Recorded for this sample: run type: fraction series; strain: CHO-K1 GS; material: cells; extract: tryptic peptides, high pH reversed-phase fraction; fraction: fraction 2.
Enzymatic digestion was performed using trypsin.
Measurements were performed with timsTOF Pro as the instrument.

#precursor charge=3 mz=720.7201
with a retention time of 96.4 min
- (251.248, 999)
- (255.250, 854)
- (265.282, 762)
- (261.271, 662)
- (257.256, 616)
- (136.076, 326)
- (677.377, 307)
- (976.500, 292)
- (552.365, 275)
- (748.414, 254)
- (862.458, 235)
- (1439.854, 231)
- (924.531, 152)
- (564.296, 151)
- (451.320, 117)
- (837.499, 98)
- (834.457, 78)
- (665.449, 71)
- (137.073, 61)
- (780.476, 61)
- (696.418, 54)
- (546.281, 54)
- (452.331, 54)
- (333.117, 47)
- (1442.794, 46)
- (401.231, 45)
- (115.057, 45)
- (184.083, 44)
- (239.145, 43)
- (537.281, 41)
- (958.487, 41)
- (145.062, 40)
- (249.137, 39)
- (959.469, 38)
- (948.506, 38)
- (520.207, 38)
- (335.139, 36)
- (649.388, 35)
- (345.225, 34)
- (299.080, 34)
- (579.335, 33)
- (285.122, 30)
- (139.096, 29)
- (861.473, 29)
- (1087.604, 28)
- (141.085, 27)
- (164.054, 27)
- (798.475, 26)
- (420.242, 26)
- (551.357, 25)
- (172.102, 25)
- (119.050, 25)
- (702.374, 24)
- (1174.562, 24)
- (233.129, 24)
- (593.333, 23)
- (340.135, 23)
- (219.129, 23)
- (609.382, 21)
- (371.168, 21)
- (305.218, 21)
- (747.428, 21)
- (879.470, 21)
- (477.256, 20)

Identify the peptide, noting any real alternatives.
[+304.2071]-DGSLANNPYSGDITK[+304.2071]
Assignment confidence: 99%

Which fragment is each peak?
136.076 -> imm(Y), 420.242 -> b1, 451.320 -> y1, 477.256 -> b2, 520.207 -> internal-PYSGD, 546.281 -> b3-H2O, 552.365 -> y2, 564.296 -> b3, 665.449 -> y3, 677.377 -> b4, 748.414 -> b5, 780.476 -> y4, 834.457 -> a6, 837.499 -> y5, 862.458 -> b6, 924.531 -> y6, 948.506 -> a7, 958.487 -> b7-H2O, 959.469 -> b7-NH3, 976.500 -> b7, 1087.604 -> y7

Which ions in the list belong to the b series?
b1, b2, b3, b4, b5, b6 and b7.